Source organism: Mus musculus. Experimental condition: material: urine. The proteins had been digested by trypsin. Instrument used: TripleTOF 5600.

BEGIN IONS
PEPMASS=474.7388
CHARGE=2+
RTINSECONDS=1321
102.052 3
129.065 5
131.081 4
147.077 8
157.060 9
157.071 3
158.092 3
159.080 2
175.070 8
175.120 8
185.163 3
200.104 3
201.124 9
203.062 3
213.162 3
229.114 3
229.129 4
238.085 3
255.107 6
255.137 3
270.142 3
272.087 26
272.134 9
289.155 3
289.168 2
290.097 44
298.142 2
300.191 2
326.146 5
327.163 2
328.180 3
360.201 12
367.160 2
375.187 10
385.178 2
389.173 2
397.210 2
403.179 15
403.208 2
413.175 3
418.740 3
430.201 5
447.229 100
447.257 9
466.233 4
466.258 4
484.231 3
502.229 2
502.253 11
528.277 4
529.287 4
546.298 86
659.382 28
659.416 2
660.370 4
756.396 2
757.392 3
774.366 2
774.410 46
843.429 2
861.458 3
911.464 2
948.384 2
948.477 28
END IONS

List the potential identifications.
SSDLVSANR
Probability: 99%

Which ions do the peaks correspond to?
147.077 = a2+, 157.060 = b2-H2O+, 158.092 = y1-NH3+, 175.070 = b2+, 175.120 = y1+, 185.163 = int LV-CO, 213.162 = int LV, 272.087 = b3-H2O+, 272.134 = y2-NH3+, 289.168 = y2+, 290.097 = b3+, 300.191 = int LVS, 360.201 = y3+, 375.187 = a4+, 385.178 = b4-H2O+, 403.179 = b4+, 430.201 = y4-NH3+, 447.229 = y4+, 466.233 = prec-NH3++, 484.231 = b5-H2O+, 502.253 = b5+, 546.298 = y5+, 659.382 = y6+, 756.396 = y7-H2O+, 757.392 = y7-NH3+, 774.366 = b8+, 774.410 = y7+, 843.429 = y8-H2O+, 861.458 = y8+, 948.477 = prec+

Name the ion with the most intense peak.
Ion: y4+. m/z: 447.229. Corresponds to the last 4 residues (SANR), charge 1+.

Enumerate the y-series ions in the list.
y1, y2, y3, y4, y5, y6, y7 and y8.

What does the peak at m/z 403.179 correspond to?
The signal at m/z 403.179 is annotated b4+: the first 4 residues (SSDL), charge 1+.